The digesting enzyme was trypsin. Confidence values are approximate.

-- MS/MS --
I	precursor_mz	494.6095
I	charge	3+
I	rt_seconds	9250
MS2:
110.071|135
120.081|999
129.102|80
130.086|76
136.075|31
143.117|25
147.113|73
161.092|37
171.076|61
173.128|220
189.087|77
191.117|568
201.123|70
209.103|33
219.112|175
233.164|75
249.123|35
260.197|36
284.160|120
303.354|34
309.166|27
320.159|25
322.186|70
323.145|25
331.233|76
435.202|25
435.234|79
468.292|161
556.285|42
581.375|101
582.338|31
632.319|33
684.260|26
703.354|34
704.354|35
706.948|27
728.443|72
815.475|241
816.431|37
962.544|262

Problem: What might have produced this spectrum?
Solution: AFTSIFSFIHALK
Estimated confidence: 99%

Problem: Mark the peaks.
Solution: H immonium 110.071; F immonium 120.081; y1-H2O 129.102; y1-NH3 130.086; y1 147.113; internal TS-CO 161.092; internal TS-H2O 171.076; internal SI-CO 173.128; internal TS 189.087; a2 191.117; internal SI 201.123; internal HA 209.103; b2 219.112; internal FT 249.123; y2 260.197; b3 320.159; internal IHA 322.186; y3 331.233; y4 468.292; y5 581.375; y6 728.443; y7 815.475; y8 962.544

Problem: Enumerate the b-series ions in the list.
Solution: b2 and b3.

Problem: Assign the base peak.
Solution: The identity of the m/z 120.081 peak is F immonium: the immonium ion of phenylalanine.

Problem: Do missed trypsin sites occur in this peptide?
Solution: No.